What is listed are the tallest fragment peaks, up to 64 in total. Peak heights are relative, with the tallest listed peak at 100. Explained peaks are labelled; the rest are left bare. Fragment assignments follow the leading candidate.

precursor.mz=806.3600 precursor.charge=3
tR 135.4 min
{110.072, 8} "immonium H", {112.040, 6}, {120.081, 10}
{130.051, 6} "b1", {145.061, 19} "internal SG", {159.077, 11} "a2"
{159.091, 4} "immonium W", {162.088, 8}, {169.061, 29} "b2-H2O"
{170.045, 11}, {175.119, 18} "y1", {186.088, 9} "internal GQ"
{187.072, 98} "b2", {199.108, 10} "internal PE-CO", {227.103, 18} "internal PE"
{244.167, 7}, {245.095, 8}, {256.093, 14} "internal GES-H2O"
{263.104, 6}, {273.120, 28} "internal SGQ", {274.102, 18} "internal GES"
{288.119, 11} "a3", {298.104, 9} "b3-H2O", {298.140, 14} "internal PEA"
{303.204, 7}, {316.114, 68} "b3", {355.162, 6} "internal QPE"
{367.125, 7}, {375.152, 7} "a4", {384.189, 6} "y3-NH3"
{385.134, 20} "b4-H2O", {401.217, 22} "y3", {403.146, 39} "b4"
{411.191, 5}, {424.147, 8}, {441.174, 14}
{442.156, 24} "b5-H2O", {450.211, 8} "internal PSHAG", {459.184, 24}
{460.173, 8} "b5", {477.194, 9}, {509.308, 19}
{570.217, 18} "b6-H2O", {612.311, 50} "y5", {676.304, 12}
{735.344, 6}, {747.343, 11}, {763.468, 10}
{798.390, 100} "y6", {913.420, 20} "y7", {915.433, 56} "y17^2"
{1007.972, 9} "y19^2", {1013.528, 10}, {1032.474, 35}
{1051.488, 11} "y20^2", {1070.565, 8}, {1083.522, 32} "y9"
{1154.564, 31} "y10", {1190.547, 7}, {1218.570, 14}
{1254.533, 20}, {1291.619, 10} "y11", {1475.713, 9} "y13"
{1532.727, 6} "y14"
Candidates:
1. (+42.01)-SGESGQPEAGPSHAGLDWPNPER - strong
Mods: acetylation on the N-terminus
Calculated mass: 2416.0680 Da
Precursor error: -4.1 ppm
Intensity explained: 76%
Source protein: RPA-related protein RADX (RADX, Q6NSI4)

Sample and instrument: Sampled organism(s): Homo sapiens. Sample conditions: strain: HEK293T; material: cells; method: Q Exactive, data-dependent MS/MS. The protease here was trypsin. Fragmentation was carried out by HCD.